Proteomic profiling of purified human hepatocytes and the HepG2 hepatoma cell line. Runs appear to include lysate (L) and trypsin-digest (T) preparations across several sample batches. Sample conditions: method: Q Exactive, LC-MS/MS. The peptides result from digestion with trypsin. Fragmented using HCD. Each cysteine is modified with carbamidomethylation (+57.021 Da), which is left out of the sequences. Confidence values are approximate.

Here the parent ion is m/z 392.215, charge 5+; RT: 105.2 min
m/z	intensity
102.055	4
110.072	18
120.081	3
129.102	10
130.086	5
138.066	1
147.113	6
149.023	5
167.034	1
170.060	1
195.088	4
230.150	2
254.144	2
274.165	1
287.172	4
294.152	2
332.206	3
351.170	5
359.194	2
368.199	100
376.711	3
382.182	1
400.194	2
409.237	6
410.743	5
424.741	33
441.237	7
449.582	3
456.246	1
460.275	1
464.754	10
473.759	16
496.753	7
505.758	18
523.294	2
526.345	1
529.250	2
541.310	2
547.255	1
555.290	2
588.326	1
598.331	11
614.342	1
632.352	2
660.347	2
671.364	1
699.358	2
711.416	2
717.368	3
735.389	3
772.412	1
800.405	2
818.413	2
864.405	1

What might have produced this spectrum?
HGVGRIDIVENRFIGM[Oxidation]K
ID confidence: very high, 99%

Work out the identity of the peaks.
102.055,imm(E)
110.072,imm(H)
120.081,imm(F)
129.102,y1-H2O
130.086,y1-NH3
147.113,y1
195.088,b2
230.150,y2-CH4SO
254.144,b5++
287.172,y3-CH4SO
351.170,y3
359.194,b7-H2O++
368.199,b7++
382.182,int. ENR-H2O
400.194,int. ENR
409.237,y7-CH4SO++
424.741,b8++
441.237,y7++
449.582,b12+++
456.246,int. IVEN
473.759,y8-CH4SO++
496.753,y8-H2O++
505.758,y8++
523.294,y9-CH4SO++
555.290,y9++
588.326,y15+++
660.347,y11-H2O++
735.389,b7

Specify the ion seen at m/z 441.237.
The peak at m/z 441.237 is y7++: the last 7 residues (NRFIGMK), charge 2+.

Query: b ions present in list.
b2, b5, b7, b8 and b12.

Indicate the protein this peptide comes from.
Argininosuccinate synthase (ASS1, P00966), residues 261 to 277.